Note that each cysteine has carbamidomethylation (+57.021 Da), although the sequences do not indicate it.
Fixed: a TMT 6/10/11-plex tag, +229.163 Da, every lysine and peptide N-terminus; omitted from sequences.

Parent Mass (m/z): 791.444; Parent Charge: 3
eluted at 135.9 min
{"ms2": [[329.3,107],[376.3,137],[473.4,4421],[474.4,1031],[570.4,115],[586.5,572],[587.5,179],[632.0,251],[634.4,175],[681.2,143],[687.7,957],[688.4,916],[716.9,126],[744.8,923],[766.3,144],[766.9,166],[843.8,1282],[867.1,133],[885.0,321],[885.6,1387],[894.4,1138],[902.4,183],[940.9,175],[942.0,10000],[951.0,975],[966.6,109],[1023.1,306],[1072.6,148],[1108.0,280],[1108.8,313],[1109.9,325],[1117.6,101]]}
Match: VASM[+15.9949]PQEEQELVVTIPK
Posterior probability: 99%
Competing matches: -
Backbone bonds with an ion: 8 of 16; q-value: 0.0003; Source protein: Bromodomain-containing protein 2 (BRD2, P25440); Protein positions: 177-193; Species: Homo sapiens; Neutral mass: 2371.310 Da; Order not shown by the fragments: A2-M4, P5-E8, Q9-L11
Annotation: 329.3 (b(1)), 376.3 (y(1)), 473.4 (y(2)), 474.4 (y(2) 13C), 586.5 (y(3)), 587.5 (y(3) 13C), 634.4 (b(4)), 687.7 (b(10)^2 or y(4)), 744.8 (b(11)^2), 843.8 (b(13)^2), 885.0 (b(14)-H2O^2), 885.6 (y(6)), 894.4 (b(14)^2), 942.0 (b(15)-H2O^2), 951.0 (b(15)^2), 1109.9 (y(8)-H2O), 1117.6 (b(8))

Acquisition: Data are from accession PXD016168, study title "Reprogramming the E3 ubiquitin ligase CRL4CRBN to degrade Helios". The biological material was derived from Homo sapiens. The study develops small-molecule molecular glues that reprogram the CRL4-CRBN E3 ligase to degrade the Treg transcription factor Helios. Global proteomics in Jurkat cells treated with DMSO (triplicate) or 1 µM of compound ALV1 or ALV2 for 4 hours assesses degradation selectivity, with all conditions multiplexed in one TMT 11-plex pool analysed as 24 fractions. Conditions of this sample: run type: fraction series; strain: Jurkat; material: cells; health: T-cell acute lymphoblastic leukemia cell line; time: 4 hours; tmt channels: vehicle (DMSO) x3, ALV1 1 µM, ALV2 1 µM; fraction: 8. The peptides result from digestion with trypsin. Note that the data were acquired on Orbitrap Fusion Lumos with CID fragmentation. MS2 resolution: low (0.5 m/z tolerance).